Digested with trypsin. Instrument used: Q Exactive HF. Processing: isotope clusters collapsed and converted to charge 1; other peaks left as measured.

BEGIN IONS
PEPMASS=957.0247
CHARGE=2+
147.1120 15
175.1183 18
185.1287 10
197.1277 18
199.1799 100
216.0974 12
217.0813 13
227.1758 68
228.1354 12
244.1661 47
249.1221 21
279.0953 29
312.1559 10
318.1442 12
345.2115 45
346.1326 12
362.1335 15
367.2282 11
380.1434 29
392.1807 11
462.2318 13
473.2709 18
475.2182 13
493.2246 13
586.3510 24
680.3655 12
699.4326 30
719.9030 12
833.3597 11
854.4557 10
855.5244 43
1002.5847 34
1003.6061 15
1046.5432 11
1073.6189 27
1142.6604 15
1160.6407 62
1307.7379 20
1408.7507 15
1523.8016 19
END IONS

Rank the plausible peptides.
* LLYDTFSAFGVILQTPK: 99%

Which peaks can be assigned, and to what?
147.1120 = y1, 199.1799 = a2, 217.0813 = DT internal, 227.1758 = b2, 244.1661 = y2, 249.1221 = TF internal, 279.0953 = YD internal, 345.2115 = y3, 362.1335 = YDT-H2O internal, 380.1434 = YDT internal, 392.1807 = LYD internal, 473.2709 = y4, 493.2246 = LYDT internal, 586.3510 = y5, 699.4326 = y6, 855.5244 = y8, 1002.5847 = y9, 1073.6189 = y10, 1142.6604 = y11-H2O, 1160.6407 = y11, 1307.7379 = y12, 1408.7507 = y13, 1523.8016 = y14

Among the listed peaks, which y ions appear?
y1, y2, y3, y4, y5, y6, y8, y9, y10, y11, y12, y13 and y14.

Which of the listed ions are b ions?
b2.

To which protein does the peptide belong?
Splicing factor 3B subunit 4 (SF3B4, Q15427), residues 115 to 131.

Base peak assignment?
Ion: a2. m/z: 199.1799. Corresponds to the first 2 residues (LL), charge 1+, minus CO.